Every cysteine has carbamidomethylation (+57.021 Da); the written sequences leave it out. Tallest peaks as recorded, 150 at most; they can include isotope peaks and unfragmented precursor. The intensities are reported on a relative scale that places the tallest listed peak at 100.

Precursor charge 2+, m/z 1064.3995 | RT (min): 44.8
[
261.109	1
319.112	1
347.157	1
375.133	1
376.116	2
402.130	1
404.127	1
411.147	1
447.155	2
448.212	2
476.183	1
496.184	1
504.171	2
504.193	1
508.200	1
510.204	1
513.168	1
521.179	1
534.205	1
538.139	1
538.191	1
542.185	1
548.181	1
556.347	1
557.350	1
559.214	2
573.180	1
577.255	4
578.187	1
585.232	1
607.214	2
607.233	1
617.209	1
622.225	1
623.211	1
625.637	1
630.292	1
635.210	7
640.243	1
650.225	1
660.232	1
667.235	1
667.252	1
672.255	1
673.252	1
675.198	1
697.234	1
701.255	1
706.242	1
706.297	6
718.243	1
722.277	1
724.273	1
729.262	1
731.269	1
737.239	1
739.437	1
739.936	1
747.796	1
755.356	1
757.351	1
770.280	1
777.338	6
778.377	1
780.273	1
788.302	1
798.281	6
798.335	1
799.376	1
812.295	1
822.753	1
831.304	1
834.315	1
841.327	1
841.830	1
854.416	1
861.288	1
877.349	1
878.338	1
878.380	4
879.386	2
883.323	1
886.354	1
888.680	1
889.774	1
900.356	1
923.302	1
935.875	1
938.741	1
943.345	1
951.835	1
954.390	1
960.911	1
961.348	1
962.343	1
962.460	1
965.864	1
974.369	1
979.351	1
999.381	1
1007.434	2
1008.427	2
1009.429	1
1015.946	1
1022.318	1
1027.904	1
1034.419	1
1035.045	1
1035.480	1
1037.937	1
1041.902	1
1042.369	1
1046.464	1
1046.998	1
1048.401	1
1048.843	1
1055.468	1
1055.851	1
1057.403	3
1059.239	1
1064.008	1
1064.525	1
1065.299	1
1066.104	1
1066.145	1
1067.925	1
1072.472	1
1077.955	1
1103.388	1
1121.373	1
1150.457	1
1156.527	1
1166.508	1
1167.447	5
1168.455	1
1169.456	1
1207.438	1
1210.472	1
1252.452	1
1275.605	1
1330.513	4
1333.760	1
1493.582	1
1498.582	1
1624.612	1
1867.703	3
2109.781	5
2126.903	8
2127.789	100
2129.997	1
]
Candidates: {"MEDAGMYYCETAEEGTDR": "99%"}
Mods: only the fixed ones | Molecular formula: C85H126N22O36S3 | Theoretical neutral mass: 2126.7867 Da | Mass error: -1.1 ppm | Bonds covered: 13 of 17 | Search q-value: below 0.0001 | Measured neutral mass: 2126.784 Da | Residues whose order the peaks leave open: M1-E2, G15-R18
Ions assigned:
| m/z | ion |
|---|---|
| 375.133 | int(DAGM) |
| 376.116 | b_3 |
| 447.155 | b_4 |
| 448.212 | y_4 |
| 504.171 | b_5 |
| 577.255 | y_5 |
| 607.214 | a_6 |
| 617.209 | b_6-18 |
| 635.210 | b_6 |
| 706.297 | y_6 |
| 770.280 | a_7 |
| 777.338 | y_7 |
| 780.273 | b_7-18 |
| 798.281 | b_7 |
| 841.327 | y_14^2 |
| 841.830 | y_14^2 13C |
| 878.380 | y_8 |
| 879.386 | y_8 13C |
| 943.345 | b_8-18 |
| 961.348 | b_8 |
| 1007.434 | y_9 |
| 1121.373 | b_9 |
| 1167.447 | y_10 |
| 1168.455 | y_10 13C |
| 1169.456 | y_10 13C2 |
| 1330.513 | y_11 |
| 1493.582 | y_12 |
| 1624.612 | y_13 |
| 1867.703 | y_16 |
| 2127.789 | precursor |

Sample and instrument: Cleavage enzyme: trypsin. The spectra were recorded on timsTOF Pro.